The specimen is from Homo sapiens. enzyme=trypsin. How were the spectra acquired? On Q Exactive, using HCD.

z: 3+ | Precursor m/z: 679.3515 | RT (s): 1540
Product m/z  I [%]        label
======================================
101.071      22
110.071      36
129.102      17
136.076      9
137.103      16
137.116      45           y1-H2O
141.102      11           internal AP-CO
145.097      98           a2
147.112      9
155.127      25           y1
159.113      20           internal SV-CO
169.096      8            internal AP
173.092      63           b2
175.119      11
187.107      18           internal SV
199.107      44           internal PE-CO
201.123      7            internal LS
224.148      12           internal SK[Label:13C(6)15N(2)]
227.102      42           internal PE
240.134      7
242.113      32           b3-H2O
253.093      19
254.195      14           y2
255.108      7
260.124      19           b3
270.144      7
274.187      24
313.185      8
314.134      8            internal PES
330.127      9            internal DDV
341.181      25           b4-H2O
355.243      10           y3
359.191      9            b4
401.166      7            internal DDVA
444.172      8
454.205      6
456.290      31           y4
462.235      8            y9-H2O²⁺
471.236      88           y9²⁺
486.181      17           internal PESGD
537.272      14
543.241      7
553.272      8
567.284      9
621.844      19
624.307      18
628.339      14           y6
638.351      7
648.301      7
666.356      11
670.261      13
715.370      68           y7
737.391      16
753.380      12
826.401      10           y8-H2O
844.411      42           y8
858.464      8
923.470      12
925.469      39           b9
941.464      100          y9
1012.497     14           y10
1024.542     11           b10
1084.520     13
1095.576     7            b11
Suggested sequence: TASVLSK[Label:13C(6)15N(2)]DDVAPESGDTTVK[Label:13C(6)15N(2)]
Est. probability: 0.99
Precursor error: +1.7 ppm | Backbone bonds with an ion: 13 of 19 | Protein: Ribosomal L1 domain-containing protein 1 (RSL1D1, O76021) | Position in protein: 312-331 | Stretches of unproven order: T1-A2, L5-D9, G15-D16